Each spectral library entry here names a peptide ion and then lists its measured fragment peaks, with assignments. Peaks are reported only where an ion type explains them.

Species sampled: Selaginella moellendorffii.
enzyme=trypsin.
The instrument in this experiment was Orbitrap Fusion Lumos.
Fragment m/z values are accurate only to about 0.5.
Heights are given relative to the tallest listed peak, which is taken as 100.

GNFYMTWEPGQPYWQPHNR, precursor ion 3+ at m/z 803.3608
mz=523.41 I=13 assignment=y_4
mz=690.68 I=98 assignment=y_11²⁺
mz=755.25 I=39 assignment=y_12²⁺
mz=837.39 I=12 assignment=y_6
mz=847.88 I=35 assignment=y_13²⁺
mz=898.84 I=78 assignment=y_14²⁺
mz=964.34 I=100 assignment=y_15²⁺
mz=1045.91 I=52 assignment=y_16²⁺
mz=1119.26 I=22 assignment=y_17²⁺
Reliability: very strong

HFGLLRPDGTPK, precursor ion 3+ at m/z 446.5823
mz=244.24 I=4 assignment=y_2
mz=257.17 I=6 assignment=a_2
mz=285.20 I=17 assignment=b_2
mz=342.12 I=7 assignment=b_3
mz=440.81 I=100 assignment=precursor-H2O³⁺
mz=469.11 I=22 assignment=b_8²⁺
mz=527.58 I=64 assignment=y_10²⁺
mz=539.00 I=12 assignment=b_10-H2O²⁺
mz=548.08 I=45 assignment=b_10²⁺
mz=596.71 I=9 assignment=b_11²⁺
mz=601.19 I=62 assignment=y_11²⁺
mz=614.42 I=4 assignment=y_6
Reliability: very strong

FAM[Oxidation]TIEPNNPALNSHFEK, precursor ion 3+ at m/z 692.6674
mz=467.34 I=5 assignment=b_4
mz=580.41 I=11 assignment=b_5
mz=620.36 I=37 assignment=y_16³⁺
mz=684.63 I=60 assignment=y_12²⁺
mz=749.24 I=100 assignment=y_13²⁺
mz=805.80 I=40 assignment=y_14²⁺
mz=856.33 I=57 assignment=y_15²⁺
mz=929.89 I=40 assignment=y_16²⁺
mz=1034.58 I=4 assignment=b_9
Reliability: very strong

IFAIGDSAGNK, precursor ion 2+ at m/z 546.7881
mz=233.16 I=10 assignment=a_2
mz=261.19 I=16 assignment=y_2 or b_2
mz=332.25 I=26 assignment=b_3
mz=417.38 I=17 assignment=a_4
mz=445.40 I=22 assignment=b_4
mz=476.34 I=5 assignment=y_5
mz=538.11 I=34 assignment=precursor-H2O²⁺
mz=591.46 I=10 assignment=y_6
mz=648.45 I=70 assignment=y_7
mz=649.42 I=19 assignment=y_7+i
mz=761.51 I=33 assignment=y_8
mz=762.47 I=12 assignment=y_8+i
mz=775.58 I=3 assignment=b_8
mz=832.59 I=100 assignment=y_9 or b_9
mz=979.70 I=4 assignment=y_10
Reliability: very strong